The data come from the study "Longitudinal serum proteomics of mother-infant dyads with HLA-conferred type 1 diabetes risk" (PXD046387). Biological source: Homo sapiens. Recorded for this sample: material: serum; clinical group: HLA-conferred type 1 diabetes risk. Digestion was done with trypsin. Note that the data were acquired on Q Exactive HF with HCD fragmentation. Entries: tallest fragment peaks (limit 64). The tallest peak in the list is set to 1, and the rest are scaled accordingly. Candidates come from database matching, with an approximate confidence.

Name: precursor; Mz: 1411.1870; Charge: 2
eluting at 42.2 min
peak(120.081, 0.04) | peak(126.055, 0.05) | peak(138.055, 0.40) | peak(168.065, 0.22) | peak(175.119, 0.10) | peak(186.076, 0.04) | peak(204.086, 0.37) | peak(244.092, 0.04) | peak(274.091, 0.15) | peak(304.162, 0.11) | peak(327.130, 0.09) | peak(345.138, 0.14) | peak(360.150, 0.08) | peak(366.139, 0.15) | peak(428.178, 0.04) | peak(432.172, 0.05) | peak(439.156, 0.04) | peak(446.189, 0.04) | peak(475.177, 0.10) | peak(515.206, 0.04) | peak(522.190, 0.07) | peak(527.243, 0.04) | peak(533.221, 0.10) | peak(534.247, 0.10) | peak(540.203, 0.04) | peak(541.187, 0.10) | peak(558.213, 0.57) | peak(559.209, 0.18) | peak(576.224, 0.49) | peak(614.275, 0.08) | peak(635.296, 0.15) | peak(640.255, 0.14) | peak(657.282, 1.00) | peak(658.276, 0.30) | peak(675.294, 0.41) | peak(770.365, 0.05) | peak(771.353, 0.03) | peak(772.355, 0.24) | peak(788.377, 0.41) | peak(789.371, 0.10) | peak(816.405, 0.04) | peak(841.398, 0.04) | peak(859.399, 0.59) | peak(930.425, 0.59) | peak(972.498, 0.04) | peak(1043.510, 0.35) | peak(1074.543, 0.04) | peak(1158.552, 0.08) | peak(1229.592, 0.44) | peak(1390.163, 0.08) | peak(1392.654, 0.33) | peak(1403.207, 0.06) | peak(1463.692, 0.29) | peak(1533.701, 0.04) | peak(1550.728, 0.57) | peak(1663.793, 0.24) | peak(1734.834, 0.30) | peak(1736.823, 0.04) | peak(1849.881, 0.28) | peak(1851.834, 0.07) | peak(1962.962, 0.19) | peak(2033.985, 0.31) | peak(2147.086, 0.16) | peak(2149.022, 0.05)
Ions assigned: 175.119 y1 +R, 304.162 y2 +E, 534.247 y4 +TE, 635.296 y5 +T, 772.355 y6 +H, 930.425 y8 +AS, 1043.510 y9 +I, 1229.592 y10 +W, 1392.654 y11 +Y, 1463.692 y12 +A, 1550.728 y13 +S, 1663.793 y14 +L, 1734.834 y15 +A, 1849.881 y16 +D, 2033.985 y18 +AL, 2147.086 y19 +I, 360.150 b3 +[Carbamyl]-STQ, 475.177 b4 +D, 576.224 b5 +T, 675.294 b6 +V, 788.377 b7 +I, 972.498 b9 +AL, 1158.552 b11 +DA, 1962.962 b18, 1533.701 y13-NH3, 558.213 b5-H2O, 657.282 b6-H2O, 658.276 b6-NH3, 770.365 b7-H2O, 771.353 b7-NH3, 841.398 b8-H2O, 244.092 internal-QD, 327.130 internal-TQD-H2O, 345.138 internal-TQD, 446.189 internal-TQDT
Sequence: [Carbamyl]-STQDTVIALDALSAYWIASHTTEER
Assignment confidence: 90%
Next best: -
Modified residues: carbamylation on the N-terminus
Elemental formula: C122H189N33O44
Precursor error: +1.0 ppm
Intensity explained: 72%
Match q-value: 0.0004
Observed mass: 2820.359 Da